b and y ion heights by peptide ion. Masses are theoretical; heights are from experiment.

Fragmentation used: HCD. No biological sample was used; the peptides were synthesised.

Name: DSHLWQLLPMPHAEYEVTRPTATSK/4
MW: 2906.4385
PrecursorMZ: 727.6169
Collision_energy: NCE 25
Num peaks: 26
147.11 9 y1
340.13 22 b3
384.18 5 b6^2
440.72 25 b7^2
453.21 29 b4
480.78 6 y9^2
497.26 19 b8^2
545.79 14 b9^2
562.95 40 y15^3
611.31 5 b10^2
638.98 58 y17^3
676.68 23 y18^3
691.35 9 y12^2
728.36 999 b12^2
757.06 8 y20^3
767.35 20 b6
795.40 10 y14^2
819.09 31 y21^3
843.93 67 y15^2
880.43 45 b7
909.94 8 b15^2
921.12 7 b24^3
957.97 121 y17^2
993.52 30 b8
1014.51 10 y18^2
1071.06 9 y19^2

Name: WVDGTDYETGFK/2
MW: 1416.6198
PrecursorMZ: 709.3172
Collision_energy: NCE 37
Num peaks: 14
147.11 305 y1
286.15 131 b2
294.18 233 y2
351.20 495 y3
401.18 15 b3
452.25 999 y4
581.29 305 y5
744.36 355 y6
837.34 12 b7
859.38 173 y7
960.43 64 y8
1017.45 252 y9
1132.48 430 y10
1231.55 132 y11

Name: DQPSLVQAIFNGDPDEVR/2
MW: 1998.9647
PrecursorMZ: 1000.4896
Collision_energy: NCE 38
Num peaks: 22
175.12 107 y1
244.09 214 b2
274.19 174 y2
341.15 11 b3
403.23 206 y3
428.18 23 b4
518.26 7 y4
541.26 22 b5
615.31 999 y5
640.33 17 b6
730.34 14 y6
768.39 3 b7
787.36 42 y7
839.43 12 b8
901.40 54 y8
1048.47 134 y9
1161.55 70 y10
1232.59 85 y11
1360.65 64 y12
1459.72 37 y13
1572.80 3 y14
1756.89 5 y16

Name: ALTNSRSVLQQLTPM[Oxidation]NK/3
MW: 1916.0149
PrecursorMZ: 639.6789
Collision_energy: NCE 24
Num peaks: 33
147.11 29 y1
185.13 294 b2
253.13 13 y4^2
261.16 34 y2
286.18 74 b3
303.65 23 y5^2
360.19 25 y6^2
408.19 25 y3
415.23 113 b8^2
424.22 65 y7^2
471.77 88 b9^2
488.25 72 y8^2
505.24 609 y4
535.80 205 b10^2
544.79 69 y9^2
599.83 462 b11^2
606.29 671 y5
643.35 28 b6
656.37 177 b12^2
706.90 140 b13^2
715.89 107 y12^2
719.38 424 y6
730.38 38 b7
759.41 114 y13^2
816.43 247 y14^2
829.45 329 b8
847.43 333 y7
866.95 999 y15^2
942.54 305 b9
975.49 94 y8
1070.60 173 b10
1088.58 28 y9
1198.65 67 b11